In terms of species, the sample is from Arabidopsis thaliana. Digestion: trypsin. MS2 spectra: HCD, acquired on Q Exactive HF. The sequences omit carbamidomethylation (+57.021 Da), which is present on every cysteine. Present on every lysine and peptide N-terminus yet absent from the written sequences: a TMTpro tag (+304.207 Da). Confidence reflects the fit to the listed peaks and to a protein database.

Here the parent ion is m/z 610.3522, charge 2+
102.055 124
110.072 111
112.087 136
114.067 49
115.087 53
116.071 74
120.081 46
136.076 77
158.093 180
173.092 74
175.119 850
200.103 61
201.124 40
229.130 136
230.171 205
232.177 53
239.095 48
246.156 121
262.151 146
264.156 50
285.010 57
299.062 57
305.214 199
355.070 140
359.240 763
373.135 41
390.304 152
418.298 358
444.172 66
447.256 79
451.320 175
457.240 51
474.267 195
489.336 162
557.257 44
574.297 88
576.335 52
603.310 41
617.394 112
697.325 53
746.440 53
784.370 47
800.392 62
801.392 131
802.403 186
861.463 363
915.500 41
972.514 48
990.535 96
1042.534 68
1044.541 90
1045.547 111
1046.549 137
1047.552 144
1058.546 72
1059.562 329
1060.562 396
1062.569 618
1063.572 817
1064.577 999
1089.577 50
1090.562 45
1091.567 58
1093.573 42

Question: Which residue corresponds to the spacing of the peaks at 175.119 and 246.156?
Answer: Gap of 71.037 observed, consistent with residue mass 71.037 for alanine (A).

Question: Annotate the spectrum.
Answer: 102.06 -> E immonium | 112.09 -> R-17 immonium | 158.09 -> y1-17 | 175.12 -> y1 | 229.13 -> y2-17 | 246.16 -> y2 | 305.21 -> tag ion | 359.24 -> y3 | 373.14 -> int. QED | 390.30 -> a1 | 418.30 -> b1 | 444.17 -> int. AQED | 457.24 -> y4-17 | 474.27 -> y4 | 489.34 -> b2 | 603.31 -> y5 | 617.39 -> b3 | 746.44 -> b4 | 802.40 -> y7 | 861.46 -> b5

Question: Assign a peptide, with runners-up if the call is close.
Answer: LAQEDIAR
Confidence: near certain, 99%

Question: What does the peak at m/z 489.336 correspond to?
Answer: That peak, m/z 489.336, is b2: the first 2 residues (LA), charge 1+.

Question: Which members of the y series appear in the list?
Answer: y1, y2, y3, y4, y5 and y7.

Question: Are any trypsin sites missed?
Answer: Missed cleavages: none.

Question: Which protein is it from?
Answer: Uncharacterized protein T21H19_130 (T21H19_130, Q9LF07), residues 93 to 100; it is shared, with other genes numbering 5.